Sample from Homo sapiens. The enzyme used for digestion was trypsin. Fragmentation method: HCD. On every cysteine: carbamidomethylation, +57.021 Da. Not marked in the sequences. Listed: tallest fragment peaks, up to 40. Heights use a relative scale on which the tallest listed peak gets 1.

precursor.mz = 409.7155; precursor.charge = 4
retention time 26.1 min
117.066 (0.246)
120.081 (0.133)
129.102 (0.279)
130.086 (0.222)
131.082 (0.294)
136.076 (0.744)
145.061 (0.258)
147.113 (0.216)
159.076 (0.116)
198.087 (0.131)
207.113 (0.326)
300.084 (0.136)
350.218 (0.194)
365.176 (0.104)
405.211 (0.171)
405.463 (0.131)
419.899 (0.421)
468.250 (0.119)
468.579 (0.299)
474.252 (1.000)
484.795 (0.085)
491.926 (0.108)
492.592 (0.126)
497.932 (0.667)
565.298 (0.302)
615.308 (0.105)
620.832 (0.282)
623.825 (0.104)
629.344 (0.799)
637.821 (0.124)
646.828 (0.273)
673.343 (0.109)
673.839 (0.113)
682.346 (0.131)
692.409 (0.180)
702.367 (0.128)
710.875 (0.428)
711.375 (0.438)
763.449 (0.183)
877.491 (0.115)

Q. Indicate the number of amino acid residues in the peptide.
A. 14 residues long.

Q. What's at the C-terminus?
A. Lysine, i.e. K.

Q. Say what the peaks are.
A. 117.066 (a2), 120.081 (F immonium), 129.102 (y1-H2O), 130.086 (y1-NH3), 131.082 (internal SA-CO), 136.076 (Y immonium), 145.061 (b2), 147.113 (y1), 159.076 (internal SA), 198.087 (b3-H2O), 405.211 (parent-H2O++++), 405.463 (parent-H2O++++ M+1), 419.899 (y10+++), 474.252 (y11+++), 497.932 (y12+++), 620.832 (y10-NH3++), 629.344 (y10++), 692.409 (y5), 702.367 (y11-NH3++), 710.875 (y11++), 711.375 (y11++ M+1), 763.449 (y6), 877.491 (y7)

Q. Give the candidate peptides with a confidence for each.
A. GSAYSRHNAERLFK
Match probability: 99%

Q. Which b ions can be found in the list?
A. b2.

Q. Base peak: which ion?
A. Ion: y11+++. m/z: 474.252. Corresponds to the last 11 residues (YSRHNAERLFK), charge 3+.